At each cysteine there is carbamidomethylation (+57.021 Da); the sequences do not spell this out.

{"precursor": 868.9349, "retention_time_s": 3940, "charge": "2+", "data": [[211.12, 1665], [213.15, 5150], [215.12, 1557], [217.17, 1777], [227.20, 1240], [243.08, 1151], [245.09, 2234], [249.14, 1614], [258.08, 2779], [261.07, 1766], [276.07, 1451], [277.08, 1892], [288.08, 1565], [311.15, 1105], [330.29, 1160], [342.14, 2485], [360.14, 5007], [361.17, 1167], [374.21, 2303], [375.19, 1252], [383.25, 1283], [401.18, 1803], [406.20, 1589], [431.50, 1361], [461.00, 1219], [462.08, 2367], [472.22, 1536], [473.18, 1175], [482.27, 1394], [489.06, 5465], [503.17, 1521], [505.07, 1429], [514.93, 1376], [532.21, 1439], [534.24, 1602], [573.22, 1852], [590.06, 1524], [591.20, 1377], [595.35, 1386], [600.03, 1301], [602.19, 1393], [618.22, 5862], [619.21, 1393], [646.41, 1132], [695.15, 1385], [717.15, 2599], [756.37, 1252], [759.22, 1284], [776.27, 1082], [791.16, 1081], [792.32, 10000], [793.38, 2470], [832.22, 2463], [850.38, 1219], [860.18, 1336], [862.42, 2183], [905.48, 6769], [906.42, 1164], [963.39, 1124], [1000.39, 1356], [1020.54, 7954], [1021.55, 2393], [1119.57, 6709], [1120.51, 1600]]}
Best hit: DPFEEVDLPYMLLR - 99%
PTMs: none
Elemental formula: C80H121N17O24S
Intensity explained: 57%
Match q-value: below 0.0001
From protein: Probable ATP-dependent helicase YpvA (ypvA, P50831)
Location: 584-597
Organism: Bacillus subtilis
Precursor neutral mass: 1735.855 Da
Explained peaks: y2 (288.08), y3 (401.18), y4 (532.21), y5 (695.15), y6 (792.32), y7 (905.48), y8 (1020.54), y9 (1119.57), b2 (213.15), b3 (360.14), b4 (489.06), b5 (618.22), b6 (717.15), b7 (832.22), y3-18 (383.25), b3-18 (342.14), b5-18 (600.03), precursor-18^2 (860.18), b3 M+1 (361.17), b5 M+1 (619.21), y6 M+1 (793.38), y7 M+1 (906.42), y8 M+1 (1021.55), y9 M+1 (1120.51)

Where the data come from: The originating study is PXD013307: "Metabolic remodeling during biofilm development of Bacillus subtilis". The origin of the sample is Bacillus subtilis subsp. subtilis NCIB 3610 = ATCC 6051 = DSM 10. Conditions of this sample: strain: NCIB 3610; material: pellicle biofilm cells; time: 32 h. Digestion was done with trypsin. Spectra were acquired by HCD fragmentation. MS2 resolution: low (0.5 m/z tolerance).